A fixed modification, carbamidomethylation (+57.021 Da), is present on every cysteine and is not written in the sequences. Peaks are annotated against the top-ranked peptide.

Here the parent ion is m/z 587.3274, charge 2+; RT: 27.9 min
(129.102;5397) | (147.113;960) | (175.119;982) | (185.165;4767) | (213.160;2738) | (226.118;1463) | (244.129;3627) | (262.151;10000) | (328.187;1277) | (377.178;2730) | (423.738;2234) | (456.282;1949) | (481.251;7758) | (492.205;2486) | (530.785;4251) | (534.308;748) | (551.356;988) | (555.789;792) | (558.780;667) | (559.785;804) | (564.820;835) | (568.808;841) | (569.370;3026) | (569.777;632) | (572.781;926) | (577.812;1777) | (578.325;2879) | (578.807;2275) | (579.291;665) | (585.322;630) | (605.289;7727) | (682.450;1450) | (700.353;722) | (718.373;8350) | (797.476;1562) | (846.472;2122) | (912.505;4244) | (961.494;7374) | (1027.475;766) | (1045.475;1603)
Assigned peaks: 175.119 is y1 | 262.151 is y2 | 377.178 is y3 | 492.205 is y4 | 605.289 is y5 | 718.373 is y6 | 846.472 is y7 | 423.738 is y7^2+ | 961.494 is y8 | 481.251 is y8^2+ | 530.785 is y9^2+ | 213.160 is b2 | 328.187 is b3 | 456.282 is b4 | 569.370 is b5 | 682.450 is b6 | 797.476 is b7 | 912.505 is b8 | 551.356 is b5-H2O | 185.165 is a2 | 578.325 is precursor-H2O^2+ | 244.129 is internal DK
Possible peptides: {"IVDKLLDDSR": 0.99}
PTMs: none; Molecular formula: C50H88N14O18; Calculated mass: 1172.6401 Da; Precursor mass error: +0.1 ppm; Matched intensity: 79%; Neutral mass: 1172.640 Da; Residues whose order the peaks leave open: none

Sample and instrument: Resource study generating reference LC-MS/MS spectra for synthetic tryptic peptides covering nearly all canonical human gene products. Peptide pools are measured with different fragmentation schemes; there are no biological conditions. Sample details: run type: standard. Ion dissociation was performed by HCD. The peptides are synthetic standards.